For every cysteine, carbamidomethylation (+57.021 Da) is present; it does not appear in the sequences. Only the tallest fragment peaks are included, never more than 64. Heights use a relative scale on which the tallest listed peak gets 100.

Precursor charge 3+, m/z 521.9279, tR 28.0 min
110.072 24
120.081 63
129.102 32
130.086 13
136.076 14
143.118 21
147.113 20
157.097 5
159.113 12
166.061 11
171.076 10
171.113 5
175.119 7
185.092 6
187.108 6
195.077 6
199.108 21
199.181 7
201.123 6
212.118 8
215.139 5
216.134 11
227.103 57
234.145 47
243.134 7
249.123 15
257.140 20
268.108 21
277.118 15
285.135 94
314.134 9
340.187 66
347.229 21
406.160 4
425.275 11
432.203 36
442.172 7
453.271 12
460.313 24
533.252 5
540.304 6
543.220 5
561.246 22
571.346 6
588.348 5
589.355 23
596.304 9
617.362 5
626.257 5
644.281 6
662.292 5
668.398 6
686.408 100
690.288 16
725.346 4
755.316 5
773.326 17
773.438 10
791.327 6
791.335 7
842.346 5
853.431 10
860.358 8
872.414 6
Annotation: y1 147.113, y2 234.145, y3 347.229, y4 460.313, y5 589.355, y6 686.408, y7 773.438, b2 285.135, b3 432.203, b4 561.246, b5 690.288, b6 791.335, y1-H2O 129.102, y1-NH3 130.086, y2-H2O 216.134, y5-H2O 571.346, y6-H2O 668.398, b6-H2O 773.326, b7-H2O 860.358, a2 257.140, a4 533.252, a5 662.292, int(SP-CO) 157.097, int(SP) 185.092, int(PE-CO) 199.108, int(IS) 201.123, int(EL-CO) 215.139, int(PE) 227.103, int(EL) 243.134, int(FE-CO) 249.123, int(FE) 277.118, int(SPE) 314.134, int(PEL) 340.187, int(FEE) 406.160, int(PELI) 453.271, int(PELIS) 540.304, int(HFEE) 543.220, imm. H 110.072, imm. F 120.081
Proposed peptides:
  FHFEETSPELISK (confidence 99%)
PTMs: none | Monoisotopic mass: 1562.7617 Da | Error: +0.1 ppm | Share of listed intensity explained: 80% | Protein: Glutamate dehydrogenase, putative (PF3D7_0802000, Q8IAM0) | Location: 70-82 | Species: Plasmodium falciparum | Residues the ladder does not order: F1-H2

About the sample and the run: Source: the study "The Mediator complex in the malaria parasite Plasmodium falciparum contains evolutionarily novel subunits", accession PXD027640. In terms of species, the sample is from Plasmodium falciparum 3D7. Conditions of this sample: strain: 3D7; genotype: PfMed31 HA-tagged; treatment: bait: PfMed31-HA. Proteins were cut into peptides with trypsin. Instrument = Q Exactive.